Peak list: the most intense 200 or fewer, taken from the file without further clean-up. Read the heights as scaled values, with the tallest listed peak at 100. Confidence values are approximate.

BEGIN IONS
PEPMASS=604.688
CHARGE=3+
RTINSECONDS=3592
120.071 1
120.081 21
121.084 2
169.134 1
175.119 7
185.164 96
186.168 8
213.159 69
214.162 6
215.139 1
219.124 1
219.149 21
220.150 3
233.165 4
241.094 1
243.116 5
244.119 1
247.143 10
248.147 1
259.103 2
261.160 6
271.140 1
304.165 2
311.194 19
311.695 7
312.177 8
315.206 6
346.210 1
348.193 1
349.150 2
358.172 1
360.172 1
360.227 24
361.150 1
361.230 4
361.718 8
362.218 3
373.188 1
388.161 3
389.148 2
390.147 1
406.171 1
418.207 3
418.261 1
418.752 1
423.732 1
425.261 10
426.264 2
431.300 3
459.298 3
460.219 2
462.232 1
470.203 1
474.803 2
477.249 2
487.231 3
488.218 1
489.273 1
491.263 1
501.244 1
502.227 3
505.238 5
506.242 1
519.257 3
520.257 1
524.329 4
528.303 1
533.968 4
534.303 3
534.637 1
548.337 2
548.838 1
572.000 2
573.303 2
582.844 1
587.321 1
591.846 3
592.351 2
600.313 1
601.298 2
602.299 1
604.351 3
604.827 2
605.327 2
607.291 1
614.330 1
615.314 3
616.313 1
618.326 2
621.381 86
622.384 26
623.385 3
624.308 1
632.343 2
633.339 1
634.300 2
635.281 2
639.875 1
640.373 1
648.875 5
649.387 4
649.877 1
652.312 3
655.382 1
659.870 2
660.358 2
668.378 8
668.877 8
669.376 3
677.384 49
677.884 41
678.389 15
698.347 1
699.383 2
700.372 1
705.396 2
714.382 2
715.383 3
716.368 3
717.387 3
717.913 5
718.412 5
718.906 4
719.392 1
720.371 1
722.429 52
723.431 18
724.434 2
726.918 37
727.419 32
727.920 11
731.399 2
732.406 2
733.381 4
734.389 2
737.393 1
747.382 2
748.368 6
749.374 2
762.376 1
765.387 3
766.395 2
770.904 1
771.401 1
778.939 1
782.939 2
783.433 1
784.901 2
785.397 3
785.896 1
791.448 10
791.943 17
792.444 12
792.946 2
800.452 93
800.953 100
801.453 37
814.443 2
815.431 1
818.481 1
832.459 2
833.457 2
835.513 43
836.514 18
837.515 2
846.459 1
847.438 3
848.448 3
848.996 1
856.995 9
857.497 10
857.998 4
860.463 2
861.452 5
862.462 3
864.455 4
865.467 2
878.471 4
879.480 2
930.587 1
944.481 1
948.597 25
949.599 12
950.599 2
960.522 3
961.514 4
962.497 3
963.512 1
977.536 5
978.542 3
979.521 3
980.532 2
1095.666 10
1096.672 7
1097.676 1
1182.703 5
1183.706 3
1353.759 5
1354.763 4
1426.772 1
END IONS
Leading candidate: VLFVGNSFLLTPVLHR (confidence 99%)
Explained intensity: 86%
Measured neutral mass: 1811.042 Da
Residues the ladder does not order: none
Matched peaks: y_14++ 13C = 800.953, a_2 = 185.164, y_14++ = 800.452, y_5 = 621.381, b_2 = 213.159, y_6 = 722.429, y_12++ = 677.384, y_7 = 835.513, y_12++ 13C = 677.884, y_13++ = 726.918, y_14++ 13C2 = 801.453, y_13++ 13C = 727.419, y_5 13C = 622.384, y_8 = 948.597, b_3 = 360.227, imm. F = 120.081, internal FV-CO = 219.149, y_5++ = 311.194, y_6 13C = 723.431, y_7 13C = 836.514, y_14-NH3++ = 791.943, y_12++ 13C2 = 678.389, y_14-NH3++ 13C = 792.444, y_8 13C = 949.599, y_13++ 13C2 = 727.920, internal FV = 247.143, y_15++ 13C = 857.497, y_9 = 1095.666, y_14-H2O++ = 791.448, y_3 = 425.261, y_15++ = 856.995, a_2 13C = 186.168, y_12-H2O++ = 668.378, y_12-NH3++ = 668.877, y_6++ = 361.718, y_2 = 312.177, y_1 = 175.119, y_9 13C = 1096.672, y_5++ 13C = 311.695, internal LF = 261.160, b_2 13C = 214.162, y_13-H2O++ 13C = 718.412, y_11++ = 648.875, b_9 = 977.536, y_13-H2O++ = 717.913, y_10 = 1182.703, y_12 = 1353.759, b_8 = 864.455, internal LF-CO = 233.165, y_15++ 13C2 = 857.998, b_3 13C = 361.230, y_12 13C = 1354.763, y_14+++ = 533.968, y_4 = 524.329, y_10++ = 591.846, y_10 13C = 1183.706, y_5 13C2 = 623.385, y_12-NH3++ 13C = 669.376, b_4 = 459.298, b_9 13C = 978.542, y_14+++ 13C = 534.303, b_9-NH3 = 960.522, internal FV-CO 13C = 220.150, internal FVGN = 418.207, y_6++ 13C = 362.218, a_4 = 431.300, b_7 = 717.387, b_8-NH3 = 847.438, b_8-NH3 13C = 848.448, y_7 13C2 = 837.515, internal GNS = 259.103, y_9++ = 548.337, y_8++ = 474.803, y_6 13C2 = 724.434, y_14-NH3++ 13C2 = 792.946, y_8 13C2 = 950.599, internal FVG = 304.165, imm. F 13C = 121.084, y_10++ 13C = 592.351, internal NSF = 349.150, b_7-H2O = 699.383, y_3 13C = 426.264, y_6-NH3 = 705.396, y_9++ 13C = 548.838, b_7-NH3 = 700.372, internal GNSF = 406.171, internal VGN = 271.140, internal NSFL = 462.232, internal SFL = 348.193, y_14+++ 13C2 = 534.637, y_7-NH3 = 818.481, internal GNS-H2O = 241.094, internal FV 13C = 248.147, internal LT = 215.139, y_9 13C2 = 1097.676, y_7++ = 418.261, y_10-H2O++ = 582.844, internal VGNS = 358.172, y_8-H2O = 930.587

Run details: Conditions of this sample: run type: standard. Tandem mass spectra were obtained by HCD. These are synthetic peptides, not a digest.